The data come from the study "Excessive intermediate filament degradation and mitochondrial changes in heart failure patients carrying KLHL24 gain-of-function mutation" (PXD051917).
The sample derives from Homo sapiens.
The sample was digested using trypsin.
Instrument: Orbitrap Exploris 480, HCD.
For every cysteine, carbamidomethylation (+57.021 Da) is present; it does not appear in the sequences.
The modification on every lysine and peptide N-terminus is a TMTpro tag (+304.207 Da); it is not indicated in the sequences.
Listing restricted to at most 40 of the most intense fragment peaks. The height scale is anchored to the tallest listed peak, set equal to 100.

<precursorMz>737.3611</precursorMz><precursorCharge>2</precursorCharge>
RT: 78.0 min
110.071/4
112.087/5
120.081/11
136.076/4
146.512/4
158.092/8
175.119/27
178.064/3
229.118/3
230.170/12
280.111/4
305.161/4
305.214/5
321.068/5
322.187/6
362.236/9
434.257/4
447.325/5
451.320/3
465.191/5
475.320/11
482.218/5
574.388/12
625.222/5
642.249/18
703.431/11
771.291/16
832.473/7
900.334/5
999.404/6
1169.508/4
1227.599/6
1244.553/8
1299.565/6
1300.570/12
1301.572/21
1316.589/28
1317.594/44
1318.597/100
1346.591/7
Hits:
- GIVEECCFR	secure, 99%
Mods: only the fixed ones | Elemental formula: C56[13C]7H101N15[15N]2O19S2 | Theoretical neutral mass: 1472.7077 Da | Matched intensity: 39% | Backbone bonds with an ion: 8 of 8 | Source protein: Insulin-like growth factor 2 (IGF2, P01344) | Species: Homo sapiens | Measured neutral mass: 1472.708 Da | Residues whose order the peaks leave open: none
Fragment annotation: 175.119: y1 | 322.187: y2 | 482.218: y3 | 642.249: y4 | 771.291: y5 | 900.334: y6 | 999.404: y7 | 362.236: b1 | 475.320: b2 | 574.388: b3 | 703.431: b4 | 832.473: b5 | 158.092: y1-NH3 | 305.161: y2-NH3 | 465.191: y3-NH3 | 625.222: y4-NH3 | 447.325: a2 | 112.087: Imm-R-NH3 | 120.081: Imm-F | 305.214: intact tag